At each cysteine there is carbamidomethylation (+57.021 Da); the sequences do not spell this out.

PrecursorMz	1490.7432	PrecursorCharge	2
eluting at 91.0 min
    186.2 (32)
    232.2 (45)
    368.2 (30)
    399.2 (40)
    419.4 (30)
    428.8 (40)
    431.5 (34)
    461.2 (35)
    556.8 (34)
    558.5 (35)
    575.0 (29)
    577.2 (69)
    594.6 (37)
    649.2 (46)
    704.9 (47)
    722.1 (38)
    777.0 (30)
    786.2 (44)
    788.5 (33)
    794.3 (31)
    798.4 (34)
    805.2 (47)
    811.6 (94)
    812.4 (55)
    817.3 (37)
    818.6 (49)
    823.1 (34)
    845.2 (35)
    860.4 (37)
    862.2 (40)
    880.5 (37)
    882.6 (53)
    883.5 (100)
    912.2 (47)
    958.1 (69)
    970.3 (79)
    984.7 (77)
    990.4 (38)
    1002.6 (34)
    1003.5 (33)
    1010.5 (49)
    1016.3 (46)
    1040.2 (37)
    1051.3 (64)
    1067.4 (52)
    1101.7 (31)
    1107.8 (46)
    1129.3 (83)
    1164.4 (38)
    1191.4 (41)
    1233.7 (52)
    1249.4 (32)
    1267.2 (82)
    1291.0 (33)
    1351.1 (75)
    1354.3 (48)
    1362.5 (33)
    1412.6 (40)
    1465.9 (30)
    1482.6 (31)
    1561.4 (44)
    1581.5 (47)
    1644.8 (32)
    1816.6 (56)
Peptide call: SELAGTDMVFITAGM(ox)GGGTGTGAAPVIANVAK
Est. probability: 90%
Lower-ranked matches: none found
Modified residues: oxidation on M15
Formula: C127H210N34O44S2
Precursor mass error: +1.2 ppm
Share of listed intensity explained: 17%
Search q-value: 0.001
Species: Filifactor alocis
Precursor neutral mass: 2979.472 Da
Order taken from the database: S1-M8, V9-F10, T12-A13, G14-T21, G22-A23, P25-K32
Fragment matches: a8 at 777.0, b8 at 805.2, y8 at 811.6, y19++ at 823.1, y9 at 882.6, y11 at 1010.5, b10 at 1051.3, b11 at 1164.4, y19 at 1644.8, y21 at 1816.6

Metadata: Taxon: Filifactor alocis. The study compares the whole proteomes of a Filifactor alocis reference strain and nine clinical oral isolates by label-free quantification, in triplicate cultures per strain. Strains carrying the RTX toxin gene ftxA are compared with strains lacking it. Sample conditions: material: cells; medium: fastidious anaerobe agar; time: 3 days; extract: tryptic digest (PreOmics iST). Proteins were proteolysed with trypsin. Acquired on Orbitrap Fusion with HCD. Low-resolution MS/MS; allow 0.5 m/z on fragment masses.